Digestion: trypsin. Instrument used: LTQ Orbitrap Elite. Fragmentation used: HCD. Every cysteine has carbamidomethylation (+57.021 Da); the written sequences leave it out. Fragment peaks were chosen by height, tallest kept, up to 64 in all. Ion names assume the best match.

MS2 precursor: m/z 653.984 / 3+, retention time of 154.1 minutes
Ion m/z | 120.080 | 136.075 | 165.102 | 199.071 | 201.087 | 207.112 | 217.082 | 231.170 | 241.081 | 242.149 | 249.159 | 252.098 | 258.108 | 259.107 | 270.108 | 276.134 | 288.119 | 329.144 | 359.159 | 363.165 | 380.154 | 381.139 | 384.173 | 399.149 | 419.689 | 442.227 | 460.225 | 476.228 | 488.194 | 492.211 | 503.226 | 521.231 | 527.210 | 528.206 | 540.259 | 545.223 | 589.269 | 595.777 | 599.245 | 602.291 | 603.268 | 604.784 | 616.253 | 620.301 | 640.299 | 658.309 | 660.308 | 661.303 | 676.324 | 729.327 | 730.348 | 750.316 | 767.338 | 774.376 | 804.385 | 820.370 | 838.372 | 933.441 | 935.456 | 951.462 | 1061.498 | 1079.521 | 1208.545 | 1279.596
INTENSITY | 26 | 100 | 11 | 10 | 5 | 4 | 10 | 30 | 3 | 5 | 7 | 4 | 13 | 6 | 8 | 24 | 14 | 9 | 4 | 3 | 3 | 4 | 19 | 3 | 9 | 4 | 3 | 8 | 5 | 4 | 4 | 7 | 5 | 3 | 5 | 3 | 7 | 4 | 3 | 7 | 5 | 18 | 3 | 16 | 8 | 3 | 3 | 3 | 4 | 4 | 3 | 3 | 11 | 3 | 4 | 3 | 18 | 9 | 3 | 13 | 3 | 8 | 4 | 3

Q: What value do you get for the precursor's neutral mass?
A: Evaluating 3 × (m/z − 1.00728) gives 1958.930 Da.

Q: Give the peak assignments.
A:
* 231.170 = y2 +LV
* 276.134 = b2 +FQ
* 363.165 = b3 +S
* 521.231 = b5 +SA
* 620.301 = b6 +V
* 767.338 = b7 +M(ox)
* 838.372 = b8 +A
* 951.462 = b9 +L
* 1079.521 = b10 +Q
* 1208.545 = b11 +E
* 1279.596 = b12 +A
* 259.107 = b2-NH3
* 503.226 = b5-H2O
* 602.291 = b6-H2O
* 603.268 = b6-NH3
* 750.316 = b7-NH3
* 774.376 = b8-CH4SO
* 820.370 = b8-H2O
* 933.441 = b9-H2O
* 1061.498 = b10-H2O
* 199.071 = internal SE-H2O
* 201.087 = internal EA
* 217.082 = internal SE
* 242.149 = internal LQ
* 258.108 = internal QE
* 270.108 = internal EAS-H2O
* 288.119 = internal EAS
* 329.144 = internal QEA
* 442.227 = internal ALQE
* 460.225 = internal M(ox)ALQ
* 120.080 = immonium F
* 136.075 = immonium Y

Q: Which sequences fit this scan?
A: FQSSAVM(ox)ALQEASEAYLV [99%]